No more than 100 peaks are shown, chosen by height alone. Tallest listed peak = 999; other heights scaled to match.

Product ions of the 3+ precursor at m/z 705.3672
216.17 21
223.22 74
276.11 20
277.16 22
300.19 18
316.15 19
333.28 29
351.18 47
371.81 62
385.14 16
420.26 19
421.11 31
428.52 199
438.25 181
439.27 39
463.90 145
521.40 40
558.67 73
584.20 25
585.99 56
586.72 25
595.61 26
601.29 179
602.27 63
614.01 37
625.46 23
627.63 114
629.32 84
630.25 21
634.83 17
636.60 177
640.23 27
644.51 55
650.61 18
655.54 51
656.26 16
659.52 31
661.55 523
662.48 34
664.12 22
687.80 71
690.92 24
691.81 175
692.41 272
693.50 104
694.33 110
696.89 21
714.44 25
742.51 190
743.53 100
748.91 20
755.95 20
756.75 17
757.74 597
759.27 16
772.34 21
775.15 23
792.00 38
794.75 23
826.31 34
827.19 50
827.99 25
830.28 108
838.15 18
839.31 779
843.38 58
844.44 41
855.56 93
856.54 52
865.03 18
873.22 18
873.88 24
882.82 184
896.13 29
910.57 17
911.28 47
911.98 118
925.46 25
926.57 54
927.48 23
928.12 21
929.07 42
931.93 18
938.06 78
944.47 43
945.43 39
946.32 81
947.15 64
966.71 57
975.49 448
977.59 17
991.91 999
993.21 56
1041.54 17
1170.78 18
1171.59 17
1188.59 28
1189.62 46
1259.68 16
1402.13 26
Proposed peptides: {"[+229.1629]-NTIAIIADETELYSQGF": "90%"}
Elemental formula: C92[13C]4H149N20[15N]O32
Intensity explained: 52%
Bonds covered: 13 of 16
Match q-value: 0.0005
Source protein: Pyruvate:ferredoxin oxidoreductase (PAPYR_12211, A0ABQ8U3W5)
Organism: Paratrimastix pyriformis
Observed mass: 2113.080 Da
Order not fixed by the main ion series: N1-A4
Assignments: 839.31 (b(13)²⁺), 757.74 (b(12)²⁺), 975.49 (b(16)²⁺), 428.52 (b(6)²⁺), 742.51 (b(5)), 882.82 (b(14)²⁺), 438.25 (y(4)), 601.29 (y(5)), 636.60 (b(10)²⁺), 691.81 (b(11)-H2O²⁺), 463.90 (b(7)²⁺ or y(8)-H2O²⁺), 627.63 (b(10)-H2O²⁺), 830.28 (b(13)-H2O²⁺), 743.53 (b(5) 13C), 855.56 (b(6)), 629.32 (b(4)), 946.32 (b(15)²⁺), 223.22 (y(2)), 602.27 (y(5) 13C), 843.38 (y(7)), 926.57 (b(7)), 856.54 (b(6) 13C), 351.18 (y(3)), 944.47 (y(8)), 521.40 (b(8)²⁺), 439.27 (y(4) 13C), 333.28 (y(3)-H2O), 1188.59 (y(10)), 714.44 (y(6)), 630.25 (b(4) 13C), 1170.78 (b(9)), 1171.59 (b(9) 13C)

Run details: Organism of origin: Paratrimastix pyriformis. Digested with trypsin. For these measurements the instrument was Orbitrap Fusion and fragmentation was done by CID. MS2 resolution: low (0.5 m/z tolerance).